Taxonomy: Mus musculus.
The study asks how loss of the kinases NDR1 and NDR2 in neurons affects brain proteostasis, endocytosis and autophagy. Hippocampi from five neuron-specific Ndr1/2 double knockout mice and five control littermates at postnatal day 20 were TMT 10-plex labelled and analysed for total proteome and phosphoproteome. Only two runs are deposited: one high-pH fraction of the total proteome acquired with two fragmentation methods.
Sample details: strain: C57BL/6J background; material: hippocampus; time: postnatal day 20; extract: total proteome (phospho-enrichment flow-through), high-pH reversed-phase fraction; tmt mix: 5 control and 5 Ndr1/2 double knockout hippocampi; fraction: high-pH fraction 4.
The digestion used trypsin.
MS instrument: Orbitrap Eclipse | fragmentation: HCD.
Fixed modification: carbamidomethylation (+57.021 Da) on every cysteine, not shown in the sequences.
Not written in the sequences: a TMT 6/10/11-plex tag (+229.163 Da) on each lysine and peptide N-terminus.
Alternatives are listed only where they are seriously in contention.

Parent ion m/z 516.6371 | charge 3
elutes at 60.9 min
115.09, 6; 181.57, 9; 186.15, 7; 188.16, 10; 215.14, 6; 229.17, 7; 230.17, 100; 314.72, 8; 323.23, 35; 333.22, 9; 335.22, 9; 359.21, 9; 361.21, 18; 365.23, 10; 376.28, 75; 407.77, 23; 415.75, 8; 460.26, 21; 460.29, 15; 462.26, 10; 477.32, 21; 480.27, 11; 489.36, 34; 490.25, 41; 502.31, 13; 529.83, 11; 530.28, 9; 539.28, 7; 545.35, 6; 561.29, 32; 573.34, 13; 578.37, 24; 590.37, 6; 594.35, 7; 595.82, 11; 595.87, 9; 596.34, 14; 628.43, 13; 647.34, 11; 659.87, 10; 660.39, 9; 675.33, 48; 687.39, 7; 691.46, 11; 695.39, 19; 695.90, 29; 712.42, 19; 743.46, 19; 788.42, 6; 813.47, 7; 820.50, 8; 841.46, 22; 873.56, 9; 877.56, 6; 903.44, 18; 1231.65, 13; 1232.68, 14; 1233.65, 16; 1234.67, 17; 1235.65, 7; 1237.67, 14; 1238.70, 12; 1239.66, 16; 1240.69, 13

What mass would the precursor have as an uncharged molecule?
Mass (neutral) 1546.889 Da, computed as (m/z − 1.00728) × 3.

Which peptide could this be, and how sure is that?
MEANIDRIK
Chance of being right: 99%

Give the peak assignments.
- 230.17: tag ion
- 314.72: y3-NH3 2+
- 323.23: y3 2+
- 333.22: a1
- 361.21: b1
- 376.28: y1
- 462.26: a2
- 489.36: y2
- 490.25: b2
- 529.83: y7 2+
- 530.28: b7 2+
- 561.29: b3
- 594.35: y8 2+
- 628.43: y3-NH3
- 647.34: a4
- 675.33: b4
- 743.46: y4-NH3
- 788.42: b5
- 903.44: b6
Probable co-eluting peptide: ETIRELTTK (3+), giving b2 460.26, y2 477.32, b3 573.34, y3 578.37, y4 691.46, y5 820.50